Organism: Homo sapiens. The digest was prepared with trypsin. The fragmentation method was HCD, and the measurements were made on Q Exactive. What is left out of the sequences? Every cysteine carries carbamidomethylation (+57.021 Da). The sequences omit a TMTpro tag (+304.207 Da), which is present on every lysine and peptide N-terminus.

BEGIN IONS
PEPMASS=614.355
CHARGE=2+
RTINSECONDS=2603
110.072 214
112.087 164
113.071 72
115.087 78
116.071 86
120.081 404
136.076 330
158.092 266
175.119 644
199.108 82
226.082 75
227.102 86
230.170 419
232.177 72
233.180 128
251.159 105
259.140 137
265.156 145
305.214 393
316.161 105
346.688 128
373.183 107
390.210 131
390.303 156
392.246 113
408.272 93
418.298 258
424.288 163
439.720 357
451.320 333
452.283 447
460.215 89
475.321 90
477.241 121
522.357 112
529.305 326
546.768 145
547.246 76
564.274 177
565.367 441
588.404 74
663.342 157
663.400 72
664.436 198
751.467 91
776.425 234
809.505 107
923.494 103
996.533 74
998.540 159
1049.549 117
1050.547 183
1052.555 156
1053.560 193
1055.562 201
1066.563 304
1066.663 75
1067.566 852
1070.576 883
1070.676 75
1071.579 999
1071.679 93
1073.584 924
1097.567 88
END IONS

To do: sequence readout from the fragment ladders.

The precursor, m/z 614.355 with charge state 2+, has neutral mass 1226.695 Da.

y ladder as read from the C-terminus, with water plus a proton (19.018) as the base:
y1 175.119: +156.101 = R
y(n) 390.210: +215.091 = possibly N + T, or Q + S
y(n) 477.241: +87.031 = S
y(n) 564.274: +87.033 = S
y(n) 663.342: +99.068 = V
y(n) 776.425: +113.083 = L/I
Going from the last y ion to the whole peptide (MH+): 451.28 = F with the terminal +304.21

The b ladder begins at 1.007 (a proton) and is read from the N-terminus:
b1 452.283: +451.276 = F with the terminal +304.21
b2 565.367: +113.084 = L/I
b3 664.436: +99.069 = V
b4 751.467: +87.031 = S

The steps fix FLVSS[215.091 Da]R, where a mass stands for residues that they leave open. L stands for leucine or isoleucine, which have the same mass.

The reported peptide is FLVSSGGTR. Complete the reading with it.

215.091 = GGT (calculated 215.091)
Whole peptide: calculated 1226.694 Da, measured 1226.695.

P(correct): 99%
Peak identities: 112.087: Imm-R-NH3 | 120.081: Imm-F | 158.092: y1-NH3 | 175.119: y1 | 259.140: y2-NH3 | 305.214: whole tag | 316.161: y3-NH3 | 373.183: y4-NH3 | 390.210: y4 | 424.288: a1 | 452.283: b1 | 460.215: y5-NH3 | 477.241: y5 | 547.246: y6-NH3 | 564.274: y6 | 565.367: b2 | 663.342: y7 | 664.436: b3 | 751.467: b4 | 776.425: y8